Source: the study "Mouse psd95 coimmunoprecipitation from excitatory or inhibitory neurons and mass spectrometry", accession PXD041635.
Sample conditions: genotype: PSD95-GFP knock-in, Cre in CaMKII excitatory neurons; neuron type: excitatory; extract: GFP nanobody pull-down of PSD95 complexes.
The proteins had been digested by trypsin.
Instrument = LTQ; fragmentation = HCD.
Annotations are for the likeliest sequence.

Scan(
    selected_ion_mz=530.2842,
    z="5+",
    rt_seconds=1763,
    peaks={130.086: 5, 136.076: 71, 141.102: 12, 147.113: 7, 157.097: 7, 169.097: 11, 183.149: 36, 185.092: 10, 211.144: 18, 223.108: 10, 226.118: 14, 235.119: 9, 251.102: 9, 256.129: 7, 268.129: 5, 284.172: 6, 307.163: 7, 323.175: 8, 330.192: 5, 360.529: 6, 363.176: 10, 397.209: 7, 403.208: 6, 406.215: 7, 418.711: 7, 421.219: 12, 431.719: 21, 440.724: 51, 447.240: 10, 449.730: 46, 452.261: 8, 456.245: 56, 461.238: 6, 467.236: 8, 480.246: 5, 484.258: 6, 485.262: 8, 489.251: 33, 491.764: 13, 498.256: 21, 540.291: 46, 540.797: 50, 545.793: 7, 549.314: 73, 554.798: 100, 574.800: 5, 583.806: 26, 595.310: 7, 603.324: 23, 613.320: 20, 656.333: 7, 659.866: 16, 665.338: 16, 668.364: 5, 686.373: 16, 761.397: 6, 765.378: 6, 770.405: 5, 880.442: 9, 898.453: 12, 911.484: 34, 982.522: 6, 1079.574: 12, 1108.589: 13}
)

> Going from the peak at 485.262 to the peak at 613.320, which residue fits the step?
The residue mass of glutamine (Q) is 128.059, which matches the gap of 128.058.

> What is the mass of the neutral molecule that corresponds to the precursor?
Result 2646.385 Da; calc: (m/z − 1.00728) × 5.

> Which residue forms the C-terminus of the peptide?
K (lysine).

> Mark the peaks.
mz,ion
147.113,y1 +K
284.172,y2 +H
452.261,y4 +PA
549.314,y5 +P
686.373,y6 +H
911.484,y8 +PQ
456.245,y8++
982.522,y9 +A
491.764,y9++
1079.574,y10 +P
540.291,y10++
360.529,y10+++
583.806,y11++ +S
665.338,y12++ +Y
770.405,y14++ +PL
235.119,b2 +HP
485.262,b4 +LH
613.320,b5 +Q
307.163,b5++
406.215,b7++ +PT
898.453,b8 +S
449.730,b8++
498.256,b9++ +P
1108.589,b10 +L
554.798,b10++
603.324,b11++ +P
659.866,b12++ +L
130.086,y1-NH3
574.800,y11-H2O++
656.333,y12-H2O++
761.397,y14-H2O++
330.192,b3-H2O
595.310,b5-H2O
397.209,b7-H2O++
880.442,b8-H2O
440.724,b8-H2O++
489.251,b9-H2O++
545.793,b10-H2O++
141.102,int PA-CO
157.097,int SP-CO
169.097,int PA
183.149,int PL-CO
185.092,int SP
211.144,int PL
223.108,int YS-CO
226.118,int QP
251.102,int YS
256.129,int SPA
363.176,int HQP
403.208,int HPPA
461.238,int PLYS
136.076,Imm-Y
540.797,y10++ isotope

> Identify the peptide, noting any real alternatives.
HPLHQPTSPLPLYSPAPQHPPAHK - 99%

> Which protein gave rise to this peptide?
IQ motif and SEC7 domain-containing protein 2 (Iqsec2, Q5DU25), residues 1349 to 1372.

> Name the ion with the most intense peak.
The peak at m/z 554.798 is b10++: the first 10 residues (HPLHQPTSPL), charge 2+.

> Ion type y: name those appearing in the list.
y1, y2, y4, y5, y6, y8, y9, y10, y11, y12 and y14.